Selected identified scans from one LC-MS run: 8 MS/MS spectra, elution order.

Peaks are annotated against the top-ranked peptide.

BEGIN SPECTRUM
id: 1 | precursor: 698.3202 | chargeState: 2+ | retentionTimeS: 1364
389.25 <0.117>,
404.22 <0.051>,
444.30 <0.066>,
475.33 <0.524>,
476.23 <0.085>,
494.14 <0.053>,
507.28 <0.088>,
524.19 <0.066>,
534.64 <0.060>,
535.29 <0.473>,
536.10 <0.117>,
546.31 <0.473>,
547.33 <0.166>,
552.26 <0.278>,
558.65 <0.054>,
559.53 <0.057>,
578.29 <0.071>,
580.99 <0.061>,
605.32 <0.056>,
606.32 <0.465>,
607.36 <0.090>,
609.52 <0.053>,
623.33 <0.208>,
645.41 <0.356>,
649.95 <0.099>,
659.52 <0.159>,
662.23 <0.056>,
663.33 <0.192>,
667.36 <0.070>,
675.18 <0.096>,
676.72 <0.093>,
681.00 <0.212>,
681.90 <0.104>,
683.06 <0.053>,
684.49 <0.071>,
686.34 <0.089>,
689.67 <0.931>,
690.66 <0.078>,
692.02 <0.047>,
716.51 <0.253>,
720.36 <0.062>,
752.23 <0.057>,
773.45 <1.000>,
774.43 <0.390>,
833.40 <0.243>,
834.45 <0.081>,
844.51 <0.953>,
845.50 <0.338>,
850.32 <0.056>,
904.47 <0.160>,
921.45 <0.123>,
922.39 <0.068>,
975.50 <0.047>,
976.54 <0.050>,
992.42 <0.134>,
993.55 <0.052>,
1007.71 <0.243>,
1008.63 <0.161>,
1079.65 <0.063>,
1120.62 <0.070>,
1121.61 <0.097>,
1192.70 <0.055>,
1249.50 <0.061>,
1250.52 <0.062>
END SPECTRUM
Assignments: 773.45 y8 | 844.51 y9 | 689.67 parent-H2O^2 | 475.33 y4 | 535.29 b5-NH3 | 546.31 y5 | 606.32 b6-NH3 | 774.43 y8 13C | 845.50 y9 13C | 552.26 b5 | 716.51 y7 | 1007.71 y10 | 833.40 b9-NH3 | 623.33 b6 | 663.33 b7-NH3 | 547.33 y5 13C | 1008.63 y10 13C | 904.47 b10-NH3 | 659.52 y6 | 992.42 b11 | 921.45 b10 | 536.10 b5-NH3 13C | 389.25 b4 | 1121.61 y11 | 607.36 b6-NH3 13C | 476.23 y4 13C | 834.45 b9-NH3 13C | 1120.62 b12 | 922.39 b10 13C | 524.19 a5 | 720.36 b8-NH3 | 1249.50 b13 | 605.32 b6-H2O | 850.32 b9 | 662.23 b7-H2O | 993.55 b11 13C | 404.22 y3 | 975.50 b11-NH3
Interpretation: C(+57.02)GGNYAGGLAAQEK (99%)
Bond coverage: 11 of 13
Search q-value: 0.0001
Order not fixed by the main ion series: C1-G3

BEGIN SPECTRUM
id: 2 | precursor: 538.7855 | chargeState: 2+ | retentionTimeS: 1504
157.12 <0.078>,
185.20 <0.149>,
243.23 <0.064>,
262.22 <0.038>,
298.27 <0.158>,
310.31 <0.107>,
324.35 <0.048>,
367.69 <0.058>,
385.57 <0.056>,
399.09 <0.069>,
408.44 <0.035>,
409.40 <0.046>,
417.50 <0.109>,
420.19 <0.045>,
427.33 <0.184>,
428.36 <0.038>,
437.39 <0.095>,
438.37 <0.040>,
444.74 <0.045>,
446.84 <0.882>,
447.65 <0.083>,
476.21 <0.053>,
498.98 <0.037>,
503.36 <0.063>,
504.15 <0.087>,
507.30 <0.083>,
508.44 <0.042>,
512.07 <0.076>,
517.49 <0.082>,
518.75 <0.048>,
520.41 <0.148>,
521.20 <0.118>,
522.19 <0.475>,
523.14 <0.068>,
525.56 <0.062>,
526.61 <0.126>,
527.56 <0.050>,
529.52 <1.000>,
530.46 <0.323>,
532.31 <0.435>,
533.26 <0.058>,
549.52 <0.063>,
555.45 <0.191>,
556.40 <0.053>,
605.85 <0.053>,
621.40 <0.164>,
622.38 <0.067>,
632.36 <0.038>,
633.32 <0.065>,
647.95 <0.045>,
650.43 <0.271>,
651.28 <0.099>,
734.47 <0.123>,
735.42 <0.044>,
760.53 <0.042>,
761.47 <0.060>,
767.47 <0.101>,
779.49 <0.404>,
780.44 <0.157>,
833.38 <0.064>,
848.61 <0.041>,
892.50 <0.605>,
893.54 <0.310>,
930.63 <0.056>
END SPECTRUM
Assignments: 529.52 parent-H2O^2 | 446.84 y7^2 | 892.50 y7 | 522.19 y4 | 779.49 y6 | 893.54 y7 13C | 650.43 y5 | 555.45 b5 | 427.33 b4 | 298.27 b3 | 780.44 y6 13C | 185.20 b2 | 310.31 y2 | 767.47 b7 | 651.28 y5 13C | 157.12 a2 | 523.14 y4 13C | 633.32 y5-NH3 | 503.36 y8^2 | 761.47 y6-H2O | 930.63 b8 | 556.40 b5 13C | 409.40 b4-H2O | 632.36 y5-H2O | 428.36 b4 13C
Interpretation: ALLEQPDYK (99%)
Bond coverage: 7 of 8
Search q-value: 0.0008
Order not fixed by the main ion series: P6-D7

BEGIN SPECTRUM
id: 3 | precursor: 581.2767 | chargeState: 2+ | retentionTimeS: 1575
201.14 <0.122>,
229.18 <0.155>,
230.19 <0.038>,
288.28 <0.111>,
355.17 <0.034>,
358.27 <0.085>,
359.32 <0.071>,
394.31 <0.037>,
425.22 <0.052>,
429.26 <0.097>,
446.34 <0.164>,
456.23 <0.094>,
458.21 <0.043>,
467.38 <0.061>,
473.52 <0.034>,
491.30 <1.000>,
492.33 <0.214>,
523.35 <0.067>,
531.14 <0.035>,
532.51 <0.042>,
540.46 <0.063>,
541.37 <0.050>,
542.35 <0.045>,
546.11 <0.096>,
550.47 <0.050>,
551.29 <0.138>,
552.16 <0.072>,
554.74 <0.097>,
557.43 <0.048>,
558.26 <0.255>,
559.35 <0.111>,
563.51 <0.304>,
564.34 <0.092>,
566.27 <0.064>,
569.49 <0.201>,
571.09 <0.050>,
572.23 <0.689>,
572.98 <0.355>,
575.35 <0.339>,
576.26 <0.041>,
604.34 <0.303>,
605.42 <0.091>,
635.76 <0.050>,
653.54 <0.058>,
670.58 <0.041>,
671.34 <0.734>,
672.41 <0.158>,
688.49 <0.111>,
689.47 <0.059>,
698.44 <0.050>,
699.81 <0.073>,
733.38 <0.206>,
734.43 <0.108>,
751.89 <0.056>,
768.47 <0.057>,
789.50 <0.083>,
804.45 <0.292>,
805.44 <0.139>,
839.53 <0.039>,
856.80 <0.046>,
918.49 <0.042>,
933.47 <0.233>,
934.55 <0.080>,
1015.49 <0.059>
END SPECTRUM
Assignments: 491.30 y4 | 671.34 b6 | 572.23 parent-H2O^2 | 604.34 y5 | 804.45 y7 | 558.26 b5 | 933.47 y8 | 492.33 y4 13C | 733.38 y6 | 672.41 b6 13C | 229.18 b2 | 805.44 y7 13C | 201.14 a2 | 559.35 b5 13C | 734.43 y6 13C | 429.26 b4 | 605.42 y5 13C | 358.27 b3 | 934.55 y8 13C | 467.38 y8^2 | 1015.49 b9 | 768.47 b7 | 394.31 y3
Interpretation: DLEAELPSC(+57.02)K (99%)
Bond coverage: 7 of 9
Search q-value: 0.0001
Order not fixed by the main ion series: D1-L2, S8-C9

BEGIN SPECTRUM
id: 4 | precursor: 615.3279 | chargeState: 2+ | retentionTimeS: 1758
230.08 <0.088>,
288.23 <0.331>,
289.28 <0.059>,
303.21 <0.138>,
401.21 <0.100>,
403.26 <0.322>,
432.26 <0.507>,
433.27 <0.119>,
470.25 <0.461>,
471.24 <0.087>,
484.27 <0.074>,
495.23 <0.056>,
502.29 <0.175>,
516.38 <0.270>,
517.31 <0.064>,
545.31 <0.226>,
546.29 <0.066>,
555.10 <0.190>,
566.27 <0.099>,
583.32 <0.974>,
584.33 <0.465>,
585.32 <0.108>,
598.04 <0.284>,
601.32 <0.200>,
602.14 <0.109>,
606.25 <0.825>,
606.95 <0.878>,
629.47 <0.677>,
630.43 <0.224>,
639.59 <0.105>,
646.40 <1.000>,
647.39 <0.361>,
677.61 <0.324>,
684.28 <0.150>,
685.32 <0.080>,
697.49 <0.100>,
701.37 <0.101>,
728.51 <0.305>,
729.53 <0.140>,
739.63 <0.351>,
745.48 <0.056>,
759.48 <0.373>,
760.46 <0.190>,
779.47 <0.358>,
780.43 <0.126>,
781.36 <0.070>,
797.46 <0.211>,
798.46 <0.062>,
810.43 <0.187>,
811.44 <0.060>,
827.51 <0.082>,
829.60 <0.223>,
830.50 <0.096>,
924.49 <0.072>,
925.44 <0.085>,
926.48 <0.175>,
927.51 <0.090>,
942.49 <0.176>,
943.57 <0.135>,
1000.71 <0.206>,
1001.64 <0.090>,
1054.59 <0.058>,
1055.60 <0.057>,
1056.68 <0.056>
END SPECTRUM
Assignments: 583.32 b6-H2O | 606.25 parent-H2O^2 | 629.47 y5 | 584.33 b6-H2O 13C | 288.23 y2 | 403.26 y3 | 728.51 y6 | 516.38 y4 | 630.43 y5 13C | 829.60 y7 | 1000.71 y9 | 601.32 b6 | 810.43 b8-NH3 | 942.49 b9 | 502.29 b5 | 729.53 y6 13C | 943.57 y8 | 401.21 b4 | 830.50 y7 13C | 1001.64 y9 13C | 230.08 b2 | 925.44 b9-NH3 | 827.51 b8 | 484.27 b5-H2O | 924.49 b9-H2O | 517.31 y4 13C | 811.44 b8-NH3 13C | 1055.60 b10
Interpretation: NDGNTVLLDIR (99%)
Bond coverage: 9 of 10
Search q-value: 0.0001
Order not fixed by the main ion series: N1-D2

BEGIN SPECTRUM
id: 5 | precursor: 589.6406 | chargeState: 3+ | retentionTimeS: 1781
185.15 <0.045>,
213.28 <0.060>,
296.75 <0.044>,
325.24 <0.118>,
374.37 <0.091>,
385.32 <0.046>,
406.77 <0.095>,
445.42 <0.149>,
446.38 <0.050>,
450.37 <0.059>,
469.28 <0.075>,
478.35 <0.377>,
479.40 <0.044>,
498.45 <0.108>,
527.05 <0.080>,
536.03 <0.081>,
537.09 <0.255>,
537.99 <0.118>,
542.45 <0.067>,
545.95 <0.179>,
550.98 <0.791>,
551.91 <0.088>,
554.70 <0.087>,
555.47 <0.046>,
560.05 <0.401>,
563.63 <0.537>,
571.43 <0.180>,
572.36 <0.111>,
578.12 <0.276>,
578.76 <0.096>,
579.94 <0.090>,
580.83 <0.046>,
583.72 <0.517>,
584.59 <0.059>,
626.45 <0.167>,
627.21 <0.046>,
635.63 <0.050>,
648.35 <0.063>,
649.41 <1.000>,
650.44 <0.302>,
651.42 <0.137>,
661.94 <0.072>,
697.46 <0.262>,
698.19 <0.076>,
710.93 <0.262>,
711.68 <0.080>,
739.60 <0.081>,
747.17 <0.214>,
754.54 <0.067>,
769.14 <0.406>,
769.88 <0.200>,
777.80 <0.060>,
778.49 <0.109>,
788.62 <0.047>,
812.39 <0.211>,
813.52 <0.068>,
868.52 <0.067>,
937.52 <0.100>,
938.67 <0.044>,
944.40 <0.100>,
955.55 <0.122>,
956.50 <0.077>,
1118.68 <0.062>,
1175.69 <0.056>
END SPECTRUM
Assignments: 649.41 y6 | 550.98 b11-H2O^2 | 583.72 parent-H2O^3 | 769.14 y15-H2O^2 | 560.05 b11^2 | 478.35 b10^2 | 650.44 y6 13C | 697.46 b7 | 747.17 b15^2 | 812.39 y7 | 571.43 y11^2 | 626.45 b6 | 445.42 y4 | 955.55 b10 | 325.24 y6^2 | 498.45 b5 or y9-H2O^2 | 937.52 b10-H2O | 406.77 y7^2 | 374.37 y3 | 536.03 y10^2 | 956.50 b10 13C | 469.28 b10-H2O^2 | 661.94 b13^2 | 813.52 y7 13C | 868.52 b9 | 754.54 b8 | 1118.68 b11 | 777.80 y15^2 | 213.28 b2 | 450.37 y8^2 | 1175.69 b12 | 635.63 y12^2 | 446.38 y4 13C | 385.32 b4 | 185.15 a2 | 938.67 b10-H2O 13C | 296.75 y5^2
Interpretation: LVGDLQAGNSYGFAVQK (99%)
Bond coverage: 13 of 16
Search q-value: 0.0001
Protein: Glutamine ABC transporter substrate-binding protein (B2M23_07330, A0AAC9QTI4)
Order not fixed by the main ion series: L1-V2, G3-D4, Q16-K17

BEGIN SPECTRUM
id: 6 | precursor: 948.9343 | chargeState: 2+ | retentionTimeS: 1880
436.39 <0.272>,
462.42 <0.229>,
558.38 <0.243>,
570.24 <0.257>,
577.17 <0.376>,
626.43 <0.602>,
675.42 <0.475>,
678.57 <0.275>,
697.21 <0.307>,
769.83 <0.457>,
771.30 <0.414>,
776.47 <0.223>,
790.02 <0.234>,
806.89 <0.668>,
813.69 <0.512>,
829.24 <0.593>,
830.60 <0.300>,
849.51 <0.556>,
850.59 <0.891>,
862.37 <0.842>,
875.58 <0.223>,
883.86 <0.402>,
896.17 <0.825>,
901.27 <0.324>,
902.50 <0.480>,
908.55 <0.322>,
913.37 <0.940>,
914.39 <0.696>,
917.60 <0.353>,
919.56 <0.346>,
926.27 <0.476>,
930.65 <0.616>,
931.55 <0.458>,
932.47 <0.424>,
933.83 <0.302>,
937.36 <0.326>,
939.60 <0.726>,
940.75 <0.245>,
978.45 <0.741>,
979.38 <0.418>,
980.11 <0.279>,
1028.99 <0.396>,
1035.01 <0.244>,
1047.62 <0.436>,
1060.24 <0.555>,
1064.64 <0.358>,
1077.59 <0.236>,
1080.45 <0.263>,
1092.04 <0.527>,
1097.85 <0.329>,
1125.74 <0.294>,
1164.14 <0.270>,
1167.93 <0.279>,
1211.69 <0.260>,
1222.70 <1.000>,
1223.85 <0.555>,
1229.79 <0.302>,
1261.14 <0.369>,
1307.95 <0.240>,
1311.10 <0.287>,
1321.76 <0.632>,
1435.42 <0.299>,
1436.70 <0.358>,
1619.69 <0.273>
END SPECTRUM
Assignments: 1222.70 y10 | 850.59 y7 | 978.45 y8 | 1321.76 y11 | 1223.85 y10 13C | 675.42 b6 | 1047.62 b9 | 979.38 y8 13C | 919.56 b8 | 558.38 b5-H2O | 462.42 y4 or b4
Interpretation: LSC(+57.02)TNVMLQC(+57.02)LDAESR (90%)
Bond coverage: 4 of 15
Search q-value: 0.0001
Order not fixed by the main ion series: L1-N5, M7-L8, C10-R16

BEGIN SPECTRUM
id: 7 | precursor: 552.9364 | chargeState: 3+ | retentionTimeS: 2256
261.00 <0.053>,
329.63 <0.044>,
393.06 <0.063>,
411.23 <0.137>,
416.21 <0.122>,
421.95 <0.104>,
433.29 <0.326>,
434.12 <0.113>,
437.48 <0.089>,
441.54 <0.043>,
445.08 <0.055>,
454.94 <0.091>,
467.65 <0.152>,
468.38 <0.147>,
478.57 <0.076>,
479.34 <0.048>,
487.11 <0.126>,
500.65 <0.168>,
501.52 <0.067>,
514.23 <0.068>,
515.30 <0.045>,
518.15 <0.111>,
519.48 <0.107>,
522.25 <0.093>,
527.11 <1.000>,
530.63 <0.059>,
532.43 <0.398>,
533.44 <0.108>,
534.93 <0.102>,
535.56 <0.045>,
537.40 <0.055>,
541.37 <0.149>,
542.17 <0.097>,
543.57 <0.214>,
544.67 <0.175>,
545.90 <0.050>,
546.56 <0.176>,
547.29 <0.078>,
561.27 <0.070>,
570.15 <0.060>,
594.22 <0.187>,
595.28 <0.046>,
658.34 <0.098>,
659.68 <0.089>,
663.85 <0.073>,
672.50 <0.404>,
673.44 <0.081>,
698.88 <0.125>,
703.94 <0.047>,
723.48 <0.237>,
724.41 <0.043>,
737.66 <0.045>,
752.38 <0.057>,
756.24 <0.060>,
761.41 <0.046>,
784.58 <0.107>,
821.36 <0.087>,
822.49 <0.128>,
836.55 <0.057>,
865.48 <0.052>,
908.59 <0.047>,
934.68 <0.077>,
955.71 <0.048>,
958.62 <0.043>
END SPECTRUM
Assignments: 532.43 b9^2 | 723.48 y6 | 594.22 y5 | 500.65 y8^2 | 467.65 b8^2 | 411.23 b7^2 | 698.88 b12^2 | 416.21 b4 | 658.34 b6 | 821.36 b7 | 836.55 y7 | 537.40 y4 | 595.28 y5 13C | 724.41 y6 13C
Interpretation: C(+57.02)GTPLEYLEGYLNK (90%)
Bond coverage: 7 of 13
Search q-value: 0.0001
Order not fixed by the main ion series: C1-P4, L5-E6, Y11-L12, N13-K14

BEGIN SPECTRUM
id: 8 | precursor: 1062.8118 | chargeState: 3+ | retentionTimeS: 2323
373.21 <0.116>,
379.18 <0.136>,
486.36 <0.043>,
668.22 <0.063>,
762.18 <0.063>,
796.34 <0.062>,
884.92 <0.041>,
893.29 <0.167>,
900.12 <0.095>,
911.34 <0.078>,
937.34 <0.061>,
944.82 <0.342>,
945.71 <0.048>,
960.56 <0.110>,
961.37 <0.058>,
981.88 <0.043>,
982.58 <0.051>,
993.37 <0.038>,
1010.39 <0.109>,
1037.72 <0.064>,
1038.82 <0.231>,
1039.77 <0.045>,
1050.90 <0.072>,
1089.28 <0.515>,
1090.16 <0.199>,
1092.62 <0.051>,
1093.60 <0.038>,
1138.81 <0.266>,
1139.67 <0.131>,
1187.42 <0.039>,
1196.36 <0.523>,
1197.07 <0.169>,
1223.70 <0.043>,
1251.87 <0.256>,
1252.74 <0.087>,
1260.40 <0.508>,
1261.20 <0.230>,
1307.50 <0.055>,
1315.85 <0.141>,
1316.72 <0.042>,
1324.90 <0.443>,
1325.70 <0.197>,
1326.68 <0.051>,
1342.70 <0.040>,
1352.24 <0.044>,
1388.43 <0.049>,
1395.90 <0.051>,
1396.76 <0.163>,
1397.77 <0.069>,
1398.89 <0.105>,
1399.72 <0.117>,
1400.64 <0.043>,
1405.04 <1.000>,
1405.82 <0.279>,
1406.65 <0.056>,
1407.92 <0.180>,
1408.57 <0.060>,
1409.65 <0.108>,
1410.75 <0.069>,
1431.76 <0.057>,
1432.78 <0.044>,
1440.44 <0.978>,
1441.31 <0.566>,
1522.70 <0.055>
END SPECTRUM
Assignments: 1405.04 y24^2 | 1440.44 y25^2 | 1196.36 y21^2 | 1089.28 y19^2 | 1260.40 y22^2 | 1324.90 y23^2 | 1138.81 y20^2 | 1038.82 y18^2 or b17-H2O^2 | 1407.92 b24^2 | 893.29 b7-H2O | 1315.85 y23-H2O^2 | 379.18 b3 | 373.21 y3 | 960.56 y25^3 | 1010.39 b8 | 1409.65 y13 | 1398.89 b24-H2O^2 | 900.12 y16^2 | 911.34 b7 | 1410.75 y13 13C | 762.18 y14^2 | 668.22 b5 | 796.34 b6 | 1522.70 y14 | 1092.62 y10 | 1388.43 b11 | 486.36 y4 | 1223.70 y11 | 993.37 b8-NH3 | 1093.60 y10 13C
Interpretation: C(+57.02)FAC(+57.02)EQDVTNYFEIGEMGVEHALLPEK (99%)
Bond coverage: 14 of 26
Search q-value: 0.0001
Order not fixed by the main ion series: C1-F2, T9-Y11, F12-E13, G15-E16, G18-L23, P25-K27

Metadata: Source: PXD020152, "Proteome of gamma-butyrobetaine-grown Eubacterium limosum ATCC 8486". The sample originates from Eubacterium limosum. The sample: strain: ATCC 8486; genome: CP019962.1; material: cells; treatment: gamma-butyrobetaine as growth substrate; dose: 50 mM; medium: defined anaerobic low salt medium. Proteolytic enzyme: trypsin. Data were collected on Orbitrap Fusion. Fragments were measured at unit resolution, so match them within 0.5 m/z.